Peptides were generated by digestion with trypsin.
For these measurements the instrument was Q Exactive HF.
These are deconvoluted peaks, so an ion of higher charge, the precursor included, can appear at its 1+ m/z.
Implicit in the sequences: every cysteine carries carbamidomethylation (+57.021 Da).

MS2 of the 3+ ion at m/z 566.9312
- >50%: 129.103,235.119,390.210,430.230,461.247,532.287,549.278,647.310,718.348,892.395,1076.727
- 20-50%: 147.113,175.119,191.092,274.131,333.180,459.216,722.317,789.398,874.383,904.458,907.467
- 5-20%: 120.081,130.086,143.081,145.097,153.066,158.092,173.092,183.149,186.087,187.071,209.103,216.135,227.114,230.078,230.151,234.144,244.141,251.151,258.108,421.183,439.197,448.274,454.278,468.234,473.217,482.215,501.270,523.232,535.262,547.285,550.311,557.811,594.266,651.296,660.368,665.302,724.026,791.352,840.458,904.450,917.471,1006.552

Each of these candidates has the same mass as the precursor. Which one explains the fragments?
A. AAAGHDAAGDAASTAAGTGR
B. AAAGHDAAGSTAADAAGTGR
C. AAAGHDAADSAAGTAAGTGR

Pick B, AAAGHDAAGSTAADAAGTGR. Matches among the b and y ions: 9 for A, 12 for B and 8 for C.

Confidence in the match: 0.99
Annotated peaks: y_1 at 175.119, y_4 at 390.210, y_5 at 461.247, y_6 at 532.287, y_7 at 647.310, y_8 at 718.348, y_9 at 789.398, b_2 at 143.081, b_6 at 523.232, b_7 at 594.266, b_8 at 665.302, b_9 at 722.317, y_1-NH3 at 158.092, b_10-H2O at 791.352, b_11-H2O at 892.395, b_12-H2O++ at 482.215, DAA internal at 258.108